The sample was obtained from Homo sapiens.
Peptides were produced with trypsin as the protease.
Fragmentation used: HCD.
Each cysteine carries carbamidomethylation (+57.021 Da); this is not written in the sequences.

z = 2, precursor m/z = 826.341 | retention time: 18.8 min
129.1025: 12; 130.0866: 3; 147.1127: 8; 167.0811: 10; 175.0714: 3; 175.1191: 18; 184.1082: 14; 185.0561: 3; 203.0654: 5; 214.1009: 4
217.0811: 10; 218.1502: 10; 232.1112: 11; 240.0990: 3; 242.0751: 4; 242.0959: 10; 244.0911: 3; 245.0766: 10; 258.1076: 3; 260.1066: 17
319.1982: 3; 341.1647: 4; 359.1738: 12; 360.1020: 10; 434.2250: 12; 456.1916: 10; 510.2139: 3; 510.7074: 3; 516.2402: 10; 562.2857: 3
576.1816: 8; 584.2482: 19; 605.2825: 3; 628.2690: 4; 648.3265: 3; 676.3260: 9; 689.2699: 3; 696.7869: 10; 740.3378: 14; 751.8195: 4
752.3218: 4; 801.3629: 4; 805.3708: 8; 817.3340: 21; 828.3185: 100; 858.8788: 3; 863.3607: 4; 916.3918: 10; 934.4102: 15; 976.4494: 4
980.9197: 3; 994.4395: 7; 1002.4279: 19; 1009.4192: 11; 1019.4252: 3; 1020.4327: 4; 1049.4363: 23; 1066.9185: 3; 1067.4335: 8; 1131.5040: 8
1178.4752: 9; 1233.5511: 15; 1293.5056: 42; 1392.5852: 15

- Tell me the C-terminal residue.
  Lysine, i.e. K.

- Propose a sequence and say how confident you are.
  QMVN[+0.9840]EDEENQDTAK, probability 99%

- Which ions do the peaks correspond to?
  129.1025 [y1-H2O], 130.0866 [y1-NH3], 147.1127 [y1], 217.0811 [DT internal], 218.1502 [y2], 232.1112 [a2], 242.0959 [b2-H2O], 244.0911 [EN internal], 245.0766 [N[+0.9840]E internal], 260.1066 [b2], 319.1982 [y3], 341.1647 [b3-H2O], 359.1738 [b3], 360.1020 [N[+0.9840]ED internal], 434.2250 [y4], 456.1916 [b4-H2O], 562.2857 [y5], 676.3260 [y6], 696.7869 [y12++], 805.3708 [y7], 817.3340 [p-H2O++], 916.3918 [y8-H2O], 934.4102 [y8], 1049.4363 [y9], 1178.4752 [y10], 1293.5056 [y11], 1392.5852 [y12]

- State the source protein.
  Nexilin (NEXN, Q0ZGT2), residues 287 to 300.

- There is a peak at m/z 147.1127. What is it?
  m/z 147.1127 is y1: the last residue (K), charge 1+.